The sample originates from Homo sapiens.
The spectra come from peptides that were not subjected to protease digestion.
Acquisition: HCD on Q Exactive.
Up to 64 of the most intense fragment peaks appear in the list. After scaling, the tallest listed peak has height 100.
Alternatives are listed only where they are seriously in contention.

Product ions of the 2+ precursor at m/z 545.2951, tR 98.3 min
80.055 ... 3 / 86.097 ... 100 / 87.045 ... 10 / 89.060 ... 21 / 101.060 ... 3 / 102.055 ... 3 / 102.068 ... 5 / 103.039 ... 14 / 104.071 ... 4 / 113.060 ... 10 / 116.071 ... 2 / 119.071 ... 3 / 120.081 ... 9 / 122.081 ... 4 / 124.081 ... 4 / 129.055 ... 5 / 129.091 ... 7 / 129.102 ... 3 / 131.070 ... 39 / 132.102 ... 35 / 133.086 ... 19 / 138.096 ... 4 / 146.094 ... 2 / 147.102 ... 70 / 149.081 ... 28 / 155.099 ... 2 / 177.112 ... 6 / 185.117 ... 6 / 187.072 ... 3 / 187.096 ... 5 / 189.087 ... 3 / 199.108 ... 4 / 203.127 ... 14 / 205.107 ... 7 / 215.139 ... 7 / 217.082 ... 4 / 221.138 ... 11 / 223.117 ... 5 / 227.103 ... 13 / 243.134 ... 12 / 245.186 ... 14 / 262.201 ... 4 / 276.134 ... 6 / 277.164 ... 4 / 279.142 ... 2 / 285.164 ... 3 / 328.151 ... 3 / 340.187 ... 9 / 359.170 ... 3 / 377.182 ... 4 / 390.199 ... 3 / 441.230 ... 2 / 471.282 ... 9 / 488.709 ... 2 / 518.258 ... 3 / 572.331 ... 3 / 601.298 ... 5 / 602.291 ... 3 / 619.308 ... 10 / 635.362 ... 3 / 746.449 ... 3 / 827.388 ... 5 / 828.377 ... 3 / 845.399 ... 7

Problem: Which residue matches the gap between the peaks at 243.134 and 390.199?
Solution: The gap comes to 147.065. The residue that fits is phenylalanine (F), residue mass 147.068.

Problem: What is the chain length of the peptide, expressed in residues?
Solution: Number of residues: 9.

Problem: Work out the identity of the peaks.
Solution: 86.097 = imm. L/I, 102.055 = imm. E, 120.081 = imm. F, 132.102 = y1, 215.139 = a2, 243.134 = b2, 245.186 = y2, 328.151 = int TPE, 340.187 = int PEL, 359.170 = int FQT-H2O, 377.182 = int FQT, 390.199 = b3, 471.282 = y4, 518.258 = b4, 572.331 = y5, 601.298 = b5-H2O, 619.308 = b5, 827.388 = b7-H2O, 828.377 = b7-NH3, 845.399 = b7

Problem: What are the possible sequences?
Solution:
#1 LEFQTPELL, probability 99%